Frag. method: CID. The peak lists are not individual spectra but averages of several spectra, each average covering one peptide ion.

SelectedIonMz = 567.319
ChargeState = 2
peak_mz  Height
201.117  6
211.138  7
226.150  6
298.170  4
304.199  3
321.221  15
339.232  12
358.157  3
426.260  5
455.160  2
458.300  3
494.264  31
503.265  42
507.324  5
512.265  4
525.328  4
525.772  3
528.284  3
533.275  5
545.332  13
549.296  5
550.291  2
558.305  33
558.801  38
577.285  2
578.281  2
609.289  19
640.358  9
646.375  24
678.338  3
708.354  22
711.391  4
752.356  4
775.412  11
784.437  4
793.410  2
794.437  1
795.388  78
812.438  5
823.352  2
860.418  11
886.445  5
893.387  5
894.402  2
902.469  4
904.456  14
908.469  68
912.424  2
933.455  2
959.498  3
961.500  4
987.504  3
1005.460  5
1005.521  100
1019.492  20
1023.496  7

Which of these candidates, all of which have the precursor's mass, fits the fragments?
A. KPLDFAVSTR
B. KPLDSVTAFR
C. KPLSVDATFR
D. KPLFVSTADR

C; KPLSVDATFR. Matched b and y ions: 7 for A, 10 for B, 15 for C and 7 for D.

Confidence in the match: high
Peak identities: 201.12 = internal LS | 211.14 = internal PL | 226.15 = b2 | 298.17 = internal PLS | 321.22 = b3-H2O | 339.23 = b3 | 426.26 = b4 | 494.26 = y4 | 503.27 = y9++ | 507.32 = b5-H2O | 512.27 = internal PLSVD | 525.33 = b5 | 558.31 = precursor-H2O++ | 558.80 = precursor-NH3++ | 609.29 = y5 | 640.36 = b6 | 708.35 = y6 | 711.39 = b7 | 784.44 = a8 | 794.44 = b8-H2O | 795.39 = y7 | 812.44 = b8 | 908.47 = y8 | 959.50 = b9 | 987.50 = y9-H2O | 1005.52 = y9